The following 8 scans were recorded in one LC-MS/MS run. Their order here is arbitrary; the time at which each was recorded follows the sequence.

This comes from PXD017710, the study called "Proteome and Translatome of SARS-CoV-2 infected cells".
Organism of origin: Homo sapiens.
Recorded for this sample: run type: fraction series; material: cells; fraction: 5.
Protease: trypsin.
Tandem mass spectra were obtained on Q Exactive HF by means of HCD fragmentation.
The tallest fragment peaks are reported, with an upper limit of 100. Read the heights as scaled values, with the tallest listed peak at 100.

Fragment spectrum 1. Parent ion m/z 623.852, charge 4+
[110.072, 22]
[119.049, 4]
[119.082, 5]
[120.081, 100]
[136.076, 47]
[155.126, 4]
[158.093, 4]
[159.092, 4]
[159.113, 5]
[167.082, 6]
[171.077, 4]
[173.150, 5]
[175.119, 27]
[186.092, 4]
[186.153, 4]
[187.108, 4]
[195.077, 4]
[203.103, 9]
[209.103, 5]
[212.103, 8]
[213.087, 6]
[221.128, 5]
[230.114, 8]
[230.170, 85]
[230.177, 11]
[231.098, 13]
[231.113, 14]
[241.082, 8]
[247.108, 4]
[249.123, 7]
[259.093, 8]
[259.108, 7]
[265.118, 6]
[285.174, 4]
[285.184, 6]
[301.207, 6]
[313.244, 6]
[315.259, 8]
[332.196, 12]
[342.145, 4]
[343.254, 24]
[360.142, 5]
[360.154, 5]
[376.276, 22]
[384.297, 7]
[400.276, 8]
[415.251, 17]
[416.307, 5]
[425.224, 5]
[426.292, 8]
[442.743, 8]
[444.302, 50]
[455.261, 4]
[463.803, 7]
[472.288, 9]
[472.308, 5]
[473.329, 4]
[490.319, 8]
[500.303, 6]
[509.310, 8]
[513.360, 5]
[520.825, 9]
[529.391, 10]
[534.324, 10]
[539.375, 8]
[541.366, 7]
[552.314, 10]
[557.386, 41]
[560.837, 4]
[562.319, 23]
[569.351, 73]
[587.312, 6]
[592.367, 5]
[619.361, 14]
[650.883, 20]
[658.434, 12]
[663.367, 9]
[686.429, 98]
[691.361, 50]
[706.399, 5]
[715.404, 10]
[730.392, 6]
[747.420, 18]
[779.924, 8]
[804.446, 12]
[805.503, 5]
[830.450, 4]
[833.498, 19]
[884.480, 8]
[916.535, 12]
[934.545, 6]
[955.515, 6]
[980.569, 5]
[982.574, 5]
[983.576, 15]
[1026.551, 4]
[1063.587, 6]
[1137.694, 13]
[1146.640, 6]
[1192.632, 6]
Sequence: (tmt)-LTIEFTEEYPNK(tmt)PPTVR
Match confidence: 0.99
Fragment annotation:
120.08	immonium F
136.08	immonium Y
158.09	y(1)-NH3
175.12	y(1)
203.10	int(TE-CO)
212.10	int(PN)
213.09	int(TE-H2O)
221.13	int(FT-CO)
230.17	intact tag
231.10	int(TE)
231.11	int(FT-H2O)
241.08	int(EE-H2O)
249.12	int(FT)
259.09	int(EE)
285.17	y(5)++
315.26	a(1)
343.25	b(1)
360.14	int(TEE)
416.31	a(2)
426.29	b(2)-H2O
444.30	b(2)
455.26	y(4)-NH3
463.80	y(6)++
472.29	y(4)
472.31	int(NK(tmt))
520.83	y(7)++
529.39	a(3)
539.38	b(3)-H2O
552.31	y(5)-NH3
557.39	b(3)
560.84	y(8)-NH3++
650.88	y(9)++
658.43	a(4)
686.43	b(4)
706.40	y(10)-H2O++
715.40	y(10)++
779.92	y(11)++
805.50	a(5)
830.45	y(12)++
833.50	b(5)
916.54	b(6)-H2O
934.55	b(6)
1063.59	b(7)
1137.69	y(8)
1192.63	b(8)
Recorded at 93.2 min

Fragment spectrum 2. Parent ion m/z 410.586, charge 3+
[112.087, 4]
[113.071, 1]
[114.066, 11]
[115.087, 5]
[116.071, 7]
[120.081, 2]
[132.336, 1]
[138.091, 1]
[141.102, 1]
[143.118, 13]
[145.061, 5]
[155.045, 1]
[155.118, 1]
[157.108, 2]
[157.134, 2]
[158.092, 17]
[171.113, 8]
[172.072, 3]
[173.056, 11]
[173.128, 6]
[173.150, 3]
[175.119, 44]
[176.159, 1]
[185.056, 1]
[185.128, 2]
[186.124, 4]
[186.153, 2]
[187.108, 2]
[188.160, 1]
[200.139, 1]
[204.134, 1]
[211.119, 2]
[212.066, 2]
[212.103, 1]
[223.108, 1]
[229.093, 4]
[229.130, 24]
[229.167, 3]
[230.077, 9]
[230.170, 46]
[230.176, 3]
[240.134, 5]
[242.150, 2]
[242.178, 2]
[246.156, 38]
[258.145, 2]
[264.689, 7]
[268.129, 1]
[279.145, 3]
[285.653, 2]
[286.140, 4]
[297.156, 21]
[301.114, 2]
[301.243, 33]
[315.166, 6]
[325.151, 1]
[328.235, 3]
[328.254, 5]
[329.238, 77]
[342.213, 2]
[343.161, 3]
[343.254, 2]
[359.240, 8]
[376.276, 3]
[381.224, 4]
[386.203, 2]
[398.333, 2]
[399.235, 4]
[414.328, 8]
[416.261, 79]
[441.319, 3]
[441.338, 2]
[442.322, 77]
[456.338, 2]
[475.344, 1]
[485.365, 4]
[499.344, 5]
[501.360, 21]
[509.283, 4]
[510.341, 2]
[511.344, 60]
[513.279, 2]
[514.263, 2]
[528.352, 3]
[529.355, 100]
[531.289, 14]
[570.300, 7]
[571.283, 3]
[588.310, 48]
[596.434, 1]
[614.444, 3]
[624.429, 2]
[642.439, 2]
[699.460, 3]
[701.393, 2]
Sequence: (tmt)-VLSIGDGIAR
Match confidence: 0.99
Fragment annotation:
112.09	immonium R-NH3
143.12	int(IG-CO)
145.06	int(GD-CO)
157.11	y(1)-H2O
157.13	int(IA-CO)
158.09	y(1)-NH3
171.11	int(IG)
173.06	int(GD)
175.12	y(1)
185.13	int(IA)
229.13	y(2)-NH3
230.08	int(GDG)
230.17	intact tag
240.13	int(SIG-H2O)
242.15	int(GIA)
246.16	y(2)
258.15	int(SIG)
285.65	y(6)-H2O++
286.14	int(IGD)
301.24	a(1)
329.24	b(1)
342.21	y(3)-NH3
343.16	int(IGDG)
359.24	y(3)
386.20	y(8)-NH3++
399.24	y(4)-NH3
414.33	a(2)
416.26	y(4)
442.32	b(2)
501.36	a(3)
511.34	b(3)-H2O
513.28	y(5)-H2O
514.26	y(5)-NH3
529.36	b(3)
531.29	y(5)
570.30	y(6)-H2O
571.28	y(6)-NH3
588.31	y(6)
614.44	a(4)
624.43	b(4)-H2O
642.44	b(4)
699.46	b(5)
701.39	y(7)
Recorded at 73.5 min

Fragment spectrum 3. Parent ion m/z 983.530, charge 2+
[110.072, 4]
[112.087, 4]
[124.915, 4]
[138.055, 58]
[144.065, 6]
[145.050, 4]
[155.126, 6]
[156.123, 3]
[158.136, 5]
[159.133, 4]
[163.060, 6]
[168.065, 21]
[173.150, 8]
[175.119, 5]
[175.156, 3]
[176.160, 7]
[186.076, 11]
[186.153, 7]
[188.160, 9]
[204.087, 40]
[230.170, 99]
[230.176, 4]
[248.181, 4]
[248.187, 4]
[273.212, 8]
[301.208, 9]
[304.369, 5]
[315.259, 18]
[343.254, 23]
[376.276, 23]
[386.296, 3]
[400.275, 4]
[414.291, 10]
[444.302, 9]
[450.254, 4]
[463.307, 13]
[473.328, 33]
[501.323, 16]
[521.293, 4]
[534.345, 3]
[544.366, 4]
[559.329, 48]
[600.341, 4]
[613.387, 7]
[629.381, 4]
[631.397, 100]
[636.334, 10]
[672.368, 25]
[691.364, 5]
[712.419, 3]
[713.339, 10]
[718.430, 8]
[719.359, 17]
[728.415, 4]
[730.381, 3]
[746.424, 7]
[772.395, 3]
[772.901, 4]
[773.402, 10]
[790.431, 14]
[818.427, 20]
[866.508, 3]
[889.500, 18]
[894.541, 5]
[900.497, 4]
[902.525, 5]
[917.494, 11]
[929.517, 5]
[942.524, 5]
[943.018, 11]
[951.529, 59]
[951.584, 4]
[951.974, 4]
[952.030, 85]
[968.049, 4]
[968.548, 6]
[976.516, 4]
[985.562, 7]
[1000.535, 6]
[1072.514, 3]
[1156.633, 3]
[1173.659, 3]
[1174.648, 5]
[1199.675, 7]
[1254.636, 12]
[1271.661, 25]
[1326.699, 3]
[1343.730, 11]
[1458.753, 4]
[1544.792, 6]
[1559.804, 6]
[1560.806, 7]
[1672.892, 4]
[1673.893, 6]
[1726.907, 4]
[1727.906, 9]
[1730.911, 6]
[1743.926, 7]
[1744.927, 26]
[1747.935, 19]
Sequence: (tmt)-LTDC(cam)VVM(ox)RDPASK(tmt)
Match confidence: 0.99
Fragment annotation:
112.09	immonium R-NH3
230.17	intact tag
315.26	a(1)
343.25	b(1)
376.28	y(1)
444.30	b(2)
463.31	y(2)
534.35	y(3)
559.33	b(3)
613.39	y(4)-H2O
631.40	y(4)
691.36	a(4)
719.36	b(4)
728.42	y(5)-H2O
746.42	y(5)
790.43	a(5)
818.43	b(5)
889.50	a(6)
902.53	y(6)
917.49	b(6)
951.53	precursor-CH4SO++
952.03	precursor-CH4SO++ iso1
985.56	y(7)-CH4SO
1000.54	b(7)-CH4SO
1156.63	b(8)-CH4SO
1271.66	b(9)-CH4SO
1343.73	y(10)-CH4SO
1458.75	y(11)-CH4SO
1559.80	y(12)-CH4SO
1560.81	y(12)-CH4SO iso1
Recorded at 47.1 min

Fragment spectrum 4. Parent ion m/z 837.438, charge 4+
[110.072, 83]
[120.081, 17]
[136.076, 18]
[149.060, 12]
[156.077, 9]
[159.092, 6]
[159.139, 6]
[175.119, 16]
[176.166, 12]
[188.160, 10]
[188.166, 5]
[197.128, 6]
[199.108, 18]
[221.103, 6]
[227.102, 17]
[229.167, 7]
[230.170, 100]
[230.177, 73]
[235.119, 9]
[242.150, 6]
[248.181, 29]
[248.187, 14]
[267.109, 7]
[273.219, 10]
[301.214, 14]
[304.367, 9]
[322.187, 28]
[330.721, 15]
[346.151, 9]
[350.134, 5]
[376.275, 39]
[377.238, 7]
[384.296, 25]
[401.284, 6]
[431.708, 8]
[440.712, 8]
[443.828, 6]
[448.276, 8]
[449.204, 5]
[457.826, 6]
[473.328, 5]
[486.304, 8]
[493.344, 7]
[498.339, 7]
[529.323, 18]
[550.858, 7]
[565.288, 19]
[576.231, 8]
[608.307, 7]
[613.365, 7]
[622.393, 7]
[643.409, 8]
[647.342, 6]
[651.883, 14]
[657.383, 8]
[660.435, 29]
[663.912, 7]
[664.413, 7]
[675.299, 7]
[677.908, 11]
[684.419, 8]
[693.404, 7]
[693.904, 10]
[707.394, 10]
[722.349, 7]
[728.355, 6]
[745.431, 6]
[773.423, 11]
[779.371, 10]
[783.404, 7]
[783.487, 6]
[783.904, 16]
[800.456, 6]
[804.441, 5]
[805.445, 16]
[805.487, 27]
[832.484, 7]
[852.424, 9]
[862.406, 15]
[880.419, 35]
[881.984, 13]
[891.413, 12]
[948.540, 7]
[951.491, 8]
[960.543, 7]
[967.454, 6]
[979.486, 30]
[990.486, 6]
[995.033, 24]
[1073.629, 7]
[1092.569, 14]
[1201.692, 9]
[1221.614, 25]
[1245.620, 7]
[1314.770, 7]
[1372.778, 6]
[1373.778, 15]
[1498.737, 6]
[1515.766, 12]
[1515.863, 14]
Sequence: (tmt)-FAC(cam)NGTVIEHPEYGEVIQLQGDQRK(tmt)
Match confidence: 0.99
Fragment annotation:
110.07	immonium H
120.08	immonium F
136.08	immonium Y
230.17	intact tag
330.72	y(3)++
350.13	int(EYG)
376.28	y(1)
377.24	b(1)
448.28	b(2)
449.20	int(YGEV)
576.23	int(PEYGE)
608.31	b(3)
643.41	y(3)-NH3
660.44	y(3)
675.30	int(PEYGEV)
722.35	b(4)
779.37	b(5)
800.46	y(12)++
832.48	y(5)
852.42	a(6)
862.41	b(6)-H2O
880.42	b(6)
881.98	y(13)++
951.49	a(7)
960.54	y(6)
967.45	b(15)++
979.49	b(7)
995.03	y(15)++
1073.63	y(7)
1092.57	b(8)
1201.69	y(8)
1221.61	b(9)
1314.77	y(9)
Recorded at 82.9 min

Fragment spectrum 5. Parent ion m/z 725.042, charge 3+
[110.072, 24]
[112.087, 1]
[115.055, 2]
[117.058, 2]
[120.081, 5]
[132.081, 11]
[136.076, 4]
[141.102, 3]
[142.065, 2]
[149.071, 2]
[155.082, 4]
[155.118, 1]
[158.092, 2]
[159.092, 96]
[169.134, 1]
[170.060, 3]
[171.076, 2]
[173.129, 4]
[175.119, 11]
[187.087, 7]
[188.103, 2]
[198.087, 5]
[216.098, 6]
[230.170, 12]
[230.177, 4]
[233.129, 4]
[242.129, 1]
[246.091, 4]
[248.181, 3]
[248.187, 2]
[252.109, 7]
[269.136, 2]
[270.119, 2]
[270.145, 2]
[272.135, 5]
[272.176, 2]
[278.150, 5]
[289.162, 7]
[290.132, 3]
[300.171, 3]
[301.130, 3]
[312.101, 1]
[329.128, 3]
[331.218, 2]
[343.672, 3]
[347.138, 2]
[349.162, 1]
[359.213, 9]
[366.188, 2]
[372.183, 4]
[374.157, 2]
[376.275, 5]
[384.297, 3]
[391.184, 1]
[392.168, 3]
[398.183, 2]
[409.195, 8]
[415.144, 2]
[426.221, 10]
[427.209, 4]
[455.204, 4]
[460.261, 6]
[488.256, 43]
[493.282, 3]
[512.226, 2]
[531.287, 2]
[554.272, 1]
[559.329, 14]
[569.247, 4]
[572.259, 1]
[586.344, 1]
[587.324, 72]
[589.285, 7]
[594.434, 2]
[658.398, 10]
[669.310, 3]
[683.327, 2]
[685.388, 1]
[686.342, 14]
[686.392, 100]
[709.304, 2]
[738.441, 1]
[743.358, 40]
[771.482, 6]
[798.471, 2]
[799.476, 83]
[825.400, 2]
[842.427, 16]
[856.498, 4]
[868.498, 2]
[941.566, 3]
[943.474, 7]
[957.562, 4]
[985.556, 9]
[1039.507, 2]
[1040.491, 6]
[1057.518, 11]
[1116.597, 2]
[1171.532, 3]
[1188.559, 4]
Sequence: (tmt)-EEVVLWMNTVGPYHNR
Match confidence: 0.99
Fragment annotation:
110.07	immonium H
112.09	immonium R-NH3
136.08	immonium Y
155.08	int(GP)
158.09	y(1)-NH3
159.09	immonium W
175.12	y(1)
188.10	int(NT-CO)
198.09	int(NT-H2O)
216.10	int(NT)
230.17	intact tag
246.09	int(MN)
252.11	int(HN)
272.14	y(2)-NH3
272.18	int(LW-CO)
289.16	y(2)
300.17	int(LW)
301.13	int(YH)
329.13	int(MNT-H2O)
331.22	a(1)
343.67	y(5)++
347.14	int(MNT)
359.21	b(1)
372.18	y(6)++
398.18	int(PYH)
409.20	y(3)-NH3
426.22	y(3)
455.20	int(GPYH)
460.26	a(2)
488.26	b(2)
512.23	int(PYHN)
559.33	a(3)
572.26	y(4)-NH3
587.32	b(3)
589.29	y(4)
658.40	a(4)
669.31	y(5)-NH3
686.34	y(5)
686.39	b(4)
743.36	y(6)
771.48	a(5)
799.48	b(5)
825.40	y(7)-NH3
842.43	y(7)
943.47	y(8)
957.56	a(6)
985.56	b(6)
1039.51	y(9)-H2O
1040.49	y(9)-NH3
1057.52	y(9)
1116.60	b(7)
1171.53	y(10)-NH3
1188.56	y(10)
Recorded at 100.8 min

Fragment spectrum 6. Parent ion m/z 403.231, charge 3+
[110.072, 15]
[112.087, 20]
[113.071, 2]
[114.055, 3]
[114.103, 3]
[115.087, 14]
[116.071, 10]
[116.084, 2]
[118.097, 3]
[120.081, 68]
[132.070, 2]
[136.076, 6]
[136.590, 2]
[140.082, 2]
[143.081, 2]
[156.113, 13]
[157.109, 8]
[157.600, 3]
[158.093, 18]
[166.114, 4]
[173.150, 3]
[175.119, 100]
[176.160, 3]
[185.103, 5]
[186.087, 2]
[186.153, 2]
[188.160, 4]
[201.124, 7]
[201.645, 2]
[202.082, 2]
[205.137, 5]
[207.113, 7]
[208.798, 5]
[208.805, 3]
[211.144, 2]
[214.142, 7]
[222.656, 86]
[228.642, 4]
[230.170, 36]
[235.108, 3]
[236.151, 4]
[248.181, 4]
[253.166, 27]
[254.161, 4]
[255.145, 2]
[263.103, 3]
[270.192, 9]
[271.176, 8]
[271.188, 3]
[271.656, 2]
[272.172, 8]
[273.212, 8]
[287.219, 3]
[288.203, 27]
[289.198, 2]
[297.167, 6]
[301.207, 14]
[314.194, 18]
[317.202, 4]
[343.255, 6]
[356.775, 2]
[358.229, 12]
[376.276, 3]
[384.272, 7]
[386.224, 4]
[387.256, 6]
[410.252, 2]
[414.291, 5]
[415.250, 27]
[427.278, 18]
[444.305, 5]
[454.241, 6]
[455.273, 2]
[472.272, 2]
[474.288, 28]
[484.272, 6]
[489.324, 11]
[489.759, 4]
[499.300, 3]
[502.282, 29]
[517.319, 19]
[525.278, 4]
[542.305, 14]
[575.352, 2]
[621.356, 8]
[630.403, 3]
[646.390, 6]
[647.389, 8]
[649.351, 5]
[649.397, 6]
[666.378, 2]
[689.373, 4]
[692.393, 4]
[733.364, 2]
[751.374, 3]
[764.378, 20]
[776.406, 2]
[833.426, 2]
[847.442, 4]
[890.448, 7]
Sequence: (tmt)-AGGSFDLRR
Match confidence: 0.99
Fragment annotation:
112.09	immonium R-NH3
120.08	immonium F
157.11	y(1)-H2O
157.60	y(2)-NH3++
158.09	y(1)-NH3
166.11	y(2)++
175.12	y(1)
202.08	int(GGS)
207.11	int(SF-CO)
214.14	y(3)-NH3++
222.66	y(3)++
230.17	intact tag
235.11	int(SF)
263.10	int(FD)
270.19	int(LR)
271.66	y(4)-NH3++
273.21	a(1)
301.21	b(1)
314.19	y(2)-NH3
358.23	b(2)
387.26	a(3)
415.25	b(3)
427.28	y(3)-NH3
444.31	y(3)
454.24	y(8)++
474.29	a(4)
484.27	b(4)-H2O
502.28	b(4)
542.31	y(4)-NH3
621.36	a(5)
649.35	b(5)
689.37	y(5)-NH3
764.38	b(6)
776.41	y(6)-NH3
833.43	y(7)-NH3
890.45	y(8)-NH3
Recorded at 25.2 min

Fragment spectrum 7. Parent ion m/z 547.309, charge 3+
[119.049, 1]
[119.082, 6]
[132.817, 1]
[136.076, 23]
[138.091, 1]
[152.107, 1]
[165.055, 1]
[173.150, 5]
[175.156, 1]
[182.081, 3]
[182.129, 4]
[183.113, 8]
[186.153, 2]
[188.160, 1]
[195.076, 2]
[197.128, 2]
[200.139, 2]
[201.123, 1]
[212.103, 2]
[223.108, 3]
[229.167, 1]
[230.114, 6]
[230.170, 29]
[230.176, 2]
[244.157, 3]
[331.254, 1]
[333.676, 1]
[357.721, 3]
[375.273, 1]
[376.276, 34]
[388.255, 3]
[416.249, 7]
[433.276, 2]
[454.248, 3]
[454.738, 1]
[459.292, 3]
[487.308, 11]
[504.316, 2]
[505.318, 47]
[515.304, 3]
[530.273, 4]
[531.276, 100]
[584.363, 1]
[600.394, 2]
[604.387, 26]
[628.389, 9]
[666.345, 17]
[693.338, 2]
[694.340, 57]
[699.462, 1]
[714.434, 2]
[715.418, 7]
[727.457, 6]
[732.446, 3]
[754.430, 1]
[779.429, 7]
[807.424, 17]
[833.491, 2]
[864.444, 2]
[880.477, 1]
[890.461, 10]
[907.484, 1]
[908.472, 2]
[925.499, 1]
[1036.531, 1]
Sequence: (tmt)-WDYLTQVEK(tmt)
Match confidence: 0.99
Fragment annotation:
136.08	immonium Y
212.10	int(TQ-H2O)
230.11	int(TQ)
230.17	intact tag
244.16	y(2)-H2O++
357.72	y(4)-H2O++
376.28	y(1)
388.26	a(1)
416.25	b(1)
487.31	y(2)-H2O
505.32	y(2)
531.28	b(2)
604.39	y(3)
666.35	a(3)
694.34	b(3)
714.43	y(4)-H2O
715.42	y(4)-NH3
732.45	y(4)
779.43	a(4)
807.42	b(4)
833.49	y(5)
880.48	a(5)
890.46	b(5)-H2O
908.47	b(5)
1036.53	b(6)
Recorded at 97.1 min

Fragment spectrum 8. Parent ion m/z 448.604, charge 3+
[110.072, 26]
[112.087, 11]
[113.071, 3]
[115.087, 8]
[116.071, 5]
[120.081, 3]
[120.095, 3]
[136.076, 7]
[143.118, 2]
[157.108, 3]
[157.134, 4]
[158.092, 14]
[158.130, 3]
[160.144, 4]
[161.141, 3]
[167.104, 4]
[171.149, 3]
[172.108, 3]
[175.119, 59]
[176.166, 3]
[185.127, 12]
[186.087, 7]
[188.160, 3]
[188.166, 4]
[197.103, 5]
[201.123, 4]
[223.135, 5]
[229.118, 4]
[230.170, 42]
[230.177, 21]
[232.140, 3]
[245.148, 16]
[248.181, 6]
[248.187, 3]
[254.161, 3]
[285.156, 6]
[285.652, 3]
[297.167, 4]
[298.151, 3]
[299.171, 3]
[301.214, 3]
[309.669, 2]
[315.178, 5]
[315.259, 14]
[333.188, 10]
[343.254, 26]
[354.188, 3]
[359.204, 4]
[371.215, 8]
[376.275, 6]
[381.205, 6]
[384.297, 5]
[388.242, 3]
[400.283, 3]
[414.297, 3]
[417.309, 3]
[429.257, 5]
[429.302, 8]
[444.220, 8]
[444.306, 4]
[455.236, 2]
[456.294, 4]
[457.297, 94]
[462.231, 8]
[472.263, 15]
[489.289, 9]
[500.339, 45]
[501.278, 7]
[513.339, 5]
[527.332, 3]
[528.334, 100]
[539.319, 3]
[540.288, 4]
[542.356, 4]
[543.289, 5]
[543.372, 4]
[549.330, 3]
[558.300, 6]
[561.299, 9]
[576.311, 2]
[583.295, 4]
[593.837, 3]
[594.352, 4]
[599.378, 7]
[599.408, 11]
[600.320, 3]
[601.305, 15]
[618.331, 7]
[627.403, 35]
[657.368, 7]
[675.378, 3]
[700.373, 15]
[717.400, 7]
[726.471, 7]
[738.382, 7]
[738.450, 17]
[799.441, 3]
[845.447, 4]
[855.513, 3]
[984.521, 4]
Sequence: (tmt)-INAVVETGRR
Match confidence: 0.99
Fragment annotation:
112.09	immonium R-NH3
157.11	y(1)-H2O
158.09	y(1)-NH3
175.12	y(1)
186.09	int(NA)
201.12	int(VE-CO)
229.12	int(VE)
230.17	intact tag
245.15	y(4)++
285.16	int(NAV)
297.17	int(TGR-H2O)
309.67	y(5)++
315.18	int(TGR)
315.26	a(1)
343.25	b(1)
359.20	y(6)++
371.22	y(3)-NH3
388.24	y(3)
429.30	a(2)
444.22	int(ETGR)
457.30	b(2)
472.26	y(4)-NH3
489.29	y(4)
500.34	a(3)
501.28	y(9)++
528.33	b(3)
599.41	a(4)
600.32	y(5)-H2O
601.31	y(5)-NH3
618.33	y(5)
627.40	b(4)
700.37	y(6)-NH3
717.40	y(6)
726.47	b(5)
799.44	y(7)-NH3
855.51	b(6)
984.52	y(9)-NH3
Recorded at 30.3 min